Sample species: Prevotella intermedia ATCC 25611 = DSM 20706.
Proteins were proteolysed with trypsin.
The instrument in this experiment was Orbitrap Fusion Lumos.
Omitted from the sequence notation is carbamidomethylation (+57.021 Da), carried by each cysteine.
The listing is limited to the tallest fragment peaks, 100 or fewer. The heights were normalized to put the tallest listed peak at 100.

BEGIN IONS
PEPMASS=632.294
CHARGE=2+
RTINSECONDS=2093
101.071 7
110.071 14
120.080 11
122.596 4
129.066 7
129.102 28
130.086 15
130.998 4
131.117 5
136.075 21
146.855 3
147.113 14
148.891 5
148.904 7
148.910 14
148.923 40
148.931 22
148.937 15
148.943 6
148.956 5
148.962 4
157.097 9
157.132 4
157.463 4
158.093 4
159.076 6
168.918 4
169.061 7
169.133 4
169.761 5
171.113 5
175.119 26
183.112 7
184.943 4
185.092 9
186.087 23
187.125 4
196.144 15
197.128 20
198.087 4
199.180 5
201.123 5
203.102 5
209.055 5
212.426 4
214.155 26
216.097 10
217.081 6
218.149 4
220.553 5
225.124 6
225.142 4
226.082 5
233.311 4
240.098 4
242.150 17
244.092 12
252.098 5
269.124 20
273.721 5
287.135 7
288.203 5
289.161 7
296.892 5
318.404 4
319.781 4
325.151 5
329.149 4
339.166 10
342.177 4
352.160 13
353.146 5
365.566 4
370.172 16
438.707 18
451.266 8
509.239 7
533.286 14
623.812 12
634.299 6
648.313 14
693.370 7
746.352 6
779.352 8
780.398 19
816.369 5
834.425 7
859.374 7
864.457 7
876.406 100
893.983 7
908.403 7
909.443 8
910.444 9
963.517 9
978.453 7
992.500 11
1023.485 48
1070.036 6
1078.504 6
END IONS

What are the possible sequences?
ANTTPMDIMNR (99%)

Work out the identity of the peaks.
158.093 (a2); 169.061 (b2-NH3); 175.119 (y1); 186.087 (b2); 269.124 (b3-H2O); 287.135 (b3); 289.161 (y2); 370.172 (b4-H2O); 438.707 (y7++); 533.286 (y4); 648.313 (y5); 779.352 (y6); 859.374 (y7-NH3); 876.406 (y7); 1078.504 (y9)